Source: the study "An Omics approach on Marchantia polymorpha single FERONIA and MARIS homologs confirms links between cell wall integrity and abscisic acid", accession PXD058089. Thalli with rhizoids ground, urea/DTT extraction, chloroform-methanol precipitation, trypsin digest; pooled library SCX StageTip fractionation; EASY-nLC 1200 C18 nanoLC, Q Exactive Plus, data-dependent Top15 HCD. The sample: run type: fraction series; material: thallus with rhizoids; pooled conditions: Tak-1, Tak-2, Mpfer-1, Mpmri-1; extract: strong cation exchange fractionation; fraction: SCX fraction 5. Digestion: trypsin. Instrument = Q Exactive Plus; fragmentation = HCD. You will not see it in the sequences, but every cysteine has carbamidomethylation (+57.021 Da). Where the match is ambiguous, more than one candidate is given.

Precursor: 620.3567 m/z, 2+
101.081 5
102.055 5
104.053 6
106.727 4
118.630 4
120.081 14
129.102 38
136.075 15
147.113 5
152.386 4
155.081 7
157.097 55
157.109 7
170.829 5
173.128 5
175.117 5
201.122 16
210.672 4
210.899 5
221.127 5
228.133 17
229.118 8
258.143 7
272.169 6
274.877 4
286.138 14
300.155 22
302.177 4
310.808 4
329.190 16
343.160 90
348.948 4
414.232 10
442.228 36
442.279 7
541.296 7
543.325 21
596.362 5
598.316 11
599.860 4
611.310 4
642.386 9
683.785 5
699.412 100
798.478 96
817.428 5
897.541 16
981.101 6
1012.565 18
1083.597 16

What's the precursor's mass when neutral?
It comes to 1238.699 Da, via (m/z − 1.00728) × 2.

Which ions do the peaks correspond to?
y7 699.412
y8 798.478
b3 343.160
b1 157.097
a1 129.102
b4 442.228
y5 543.325
y10 1012.565
b2 228.133
y11 1083.597
internal VT 201.122
y3 329.190
y9 897.541
internal ADV 286.138
b6 598.316
a4 414.232
y6 642.386
b5 541.296
internal GP 155.081
y4 442.279
y1-18 157.109
internal GVT 258.143
y2 272.169
y1 175.117
internal VT-28 173.128

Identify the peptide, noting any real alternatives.
[Carbamyl]-LADVVGVTLGPR [good, 90%]

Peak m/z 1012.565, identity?
m/z 1012.565 corresponds to y10, i.e. the last 10 residues (DVVGVTLGPR), charge 1+.

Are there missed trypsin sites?
No site was missed.

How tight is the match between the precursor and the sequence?
Error +0.5 ppm vs. calculated m/z 620.3564.

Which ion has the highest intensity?
m/z 699.412, ion y7, the last 7 residues (GVTLGPR), charge 1+.